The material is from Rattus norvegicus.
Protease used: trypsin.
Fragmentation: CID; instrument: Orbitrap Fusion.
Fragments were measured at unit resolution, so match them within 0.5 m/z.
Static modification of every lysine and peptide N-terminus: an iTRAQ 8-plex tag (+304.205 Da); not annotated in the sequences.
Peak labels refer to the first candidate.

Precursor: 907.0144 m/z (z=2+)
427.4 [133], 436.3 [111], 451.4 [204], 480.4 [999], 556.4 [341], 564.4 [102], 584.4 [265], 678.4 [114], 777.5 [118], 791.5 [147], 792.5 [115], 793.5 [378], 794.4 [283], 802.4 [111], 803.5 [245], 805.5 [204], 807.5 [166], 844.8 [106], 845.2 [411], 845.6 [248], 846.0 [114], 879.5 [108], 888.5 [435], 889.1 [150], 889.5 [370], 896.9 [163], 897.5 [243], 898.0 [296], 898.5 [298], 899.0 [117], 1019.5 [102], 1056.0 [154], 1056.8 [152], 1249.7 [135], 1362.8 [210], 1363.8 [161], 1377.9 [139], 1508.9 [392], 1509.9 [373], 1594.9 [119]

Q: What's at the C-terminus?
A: Lysine, written K.

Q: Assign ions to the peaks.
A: 436.3 is b(1)+; 451.4 is y(1)+; 564.4 is y(2)+; 678.4 is b(3)+; 791.5 is y(4)+; 807.5 is b(4)+; 898.0 is prec-H2O++; 1249.7 is b(8)+; 1362.8 is b(9)+; 1363.8 is b(9)+ isotope; 1377.9 is y(9)+

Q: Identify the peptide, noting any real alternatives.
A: MLEENTNILK [secure]